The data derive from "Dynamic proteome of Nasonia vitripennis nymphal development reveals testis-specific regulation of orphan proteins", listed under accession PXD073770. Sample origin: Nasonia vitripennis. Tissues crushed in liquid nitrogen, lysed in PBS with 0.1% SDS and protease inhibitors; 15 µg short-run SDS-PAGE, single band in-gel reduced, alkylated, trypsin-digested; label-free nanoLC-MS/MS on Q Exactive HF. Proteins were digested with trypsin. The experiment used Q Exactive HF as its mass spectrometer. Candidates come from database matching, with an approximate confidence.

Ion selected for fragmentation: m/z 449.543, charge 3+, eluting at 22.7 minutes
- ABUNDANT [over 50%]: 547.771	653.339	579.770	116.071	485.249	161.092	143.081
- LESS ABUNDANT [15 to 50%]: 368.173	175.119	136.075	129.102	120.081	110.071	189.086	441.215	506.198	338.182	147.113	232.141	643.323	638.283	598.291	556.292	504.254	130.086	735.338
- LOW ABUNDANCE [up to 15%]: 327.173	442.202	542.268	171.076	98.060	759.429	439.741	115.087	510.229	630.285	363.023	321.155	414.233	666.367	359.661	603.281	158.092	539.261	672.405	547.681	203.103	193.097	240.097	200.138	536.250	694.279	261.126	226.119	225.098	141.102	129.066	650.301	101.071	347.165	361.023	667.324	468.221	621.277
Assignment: STSM(ox)RDPAFYR [very strong, 99%]
Molecular formula: C57H87N17O19S
Calculated monoisotopic mass: 1345.6085 Da
Share of listed intensity explained: 52%
Backbone bonds with an ion: 7 of 10
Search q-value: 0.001
Neutral mass: 1345.607 Da
Specificity: one end was not made by the enzyme
Assigned peaks: 120.081 imm F, 136.075 imm Y, 158.092 y1-NH3, 161.092 a2, 171.076 b2-H2O, 175.119 y1, 189.086 b2, 321.155 y2-NH3, 327.173 y5++, 338.182 y2, 468.221 y3-NH3, 485.249 y3, 504.254 y8-CH4SO++, 506.198 internal SM(ox)RD, 536.250 y8++, 539.261 y4-NH3, 547.771 y9-CH4SO++, 556.292 y4, 579.770 y9++, 630.285 b6-CH4SO, 653.339 y5, 694.279 b6